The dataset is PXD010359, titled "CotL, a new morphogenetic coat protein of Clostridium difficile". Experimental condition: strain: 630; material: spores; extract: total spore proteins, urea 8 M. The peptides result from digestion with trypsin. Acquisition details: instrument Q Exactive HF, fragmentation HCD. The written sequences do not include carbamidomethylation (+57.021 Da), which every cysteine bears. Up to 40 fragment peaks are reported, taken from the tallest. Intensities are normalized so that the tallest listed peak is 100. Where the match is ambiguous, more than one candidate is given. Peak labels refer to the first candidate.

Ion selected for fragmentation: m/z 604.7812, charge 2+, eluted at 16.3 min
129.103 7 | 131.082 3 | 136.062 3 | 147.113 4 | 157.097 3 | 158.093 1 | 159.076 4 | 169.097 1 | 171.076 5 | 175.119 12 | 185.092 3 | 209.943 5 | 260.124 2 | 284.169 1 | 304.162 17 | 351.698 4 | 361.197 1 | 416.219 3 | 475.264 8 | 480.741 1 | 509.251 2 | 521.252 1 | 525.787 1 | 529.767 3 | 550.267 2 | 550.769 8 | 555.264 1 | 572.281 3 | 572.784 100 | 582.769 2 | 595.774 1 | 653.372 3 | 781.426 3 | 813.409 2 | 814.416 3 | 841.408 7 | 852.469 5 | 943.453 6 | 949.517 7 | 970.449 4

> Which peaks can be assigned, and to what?
175.119 [y1 +R], 304.162 [y2 +E], 351.698 [y5++ +LRE], 416.219 [y6++ +E], 480.741 [y7++ +E], 158.093 [y1-NH3], 572.281 [y4-NH3], 943.453 [y7-NH3], 185.092 [b2-CH4SO], 841.408 [b7-CH4SO], 970.449 [b8-CH4SO], 572.784 [p-CH4SO++], 595.774 [p-H2O++]

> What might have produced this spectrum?
  TM(+15.99)EELREER (confident, 99%)

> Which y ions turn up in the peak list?
y1, y2, y5, y6 and y7.